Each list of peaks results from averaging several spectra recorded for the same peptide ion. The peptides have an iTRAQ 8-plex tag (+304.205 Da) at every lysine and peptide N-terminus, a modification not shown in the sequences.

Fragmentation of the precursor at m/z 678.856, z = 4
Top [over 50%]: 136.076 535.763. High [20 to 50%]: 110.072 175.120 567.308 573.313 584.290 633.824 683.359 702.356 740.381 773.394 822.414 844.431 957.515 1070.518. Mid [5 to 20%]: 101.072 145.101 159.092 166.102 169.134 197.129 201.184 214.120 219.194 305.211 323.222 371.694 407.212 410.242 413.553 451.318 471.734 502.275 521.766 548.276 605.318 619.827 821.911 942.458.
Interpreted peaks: 175.120 [y(1) +R] | 502.275 [y(4) +AQQ] | 573.313 [y(5) +A] | 702.356 [y(6) +E] | 773.394 [y(7) +A] | 844.431 [y(8) +A] | 957.515 [y(9) +L] | 605.318 [b(3) +NAD] | 371.694 [b(4) 2+ +H] | 407.212 [b(5) 2+ +A] | 942.458 [b(6) +E] | 471.734 [b(6) 2+] | 1070.518 [b(7) +Q] | 535.763 [b(7) 2+] | 584.290 [b(8) 2+ +P] | 633.824 [b(9) 2+ +V] | 683.359 [b(10) 2+ +V] | 740.381 [b(11) 2+ +N] | 821.911 [b(12) 2+ +Y] | 169.134 [int(PV-CO)] | 197.129 [int(PV)] | 214.120 [int(VN)] | 410.242 [int(PVVN)] | 101.072 [imm. Q] | 110.072 [imm. H] | 136.076 [imm. Y] | 305.211 [tag ion] | 822.414 [b(12) 2+ isotope]
Suggested sequence: NADHAEQPVVNYLLAAEAAQQR
Estimated confidence: 99%
Modifications: only the fixed ones
Intensity explained: 80%
Backbone bonds with an ion: 17 of 21
Source protein: Protein HemY (hemY, P0ACB7)
Residues: 110-131
Species: Escherichia coli

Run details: Sample source (organism): Escherichia coli. Peptide fragmentation: HCD.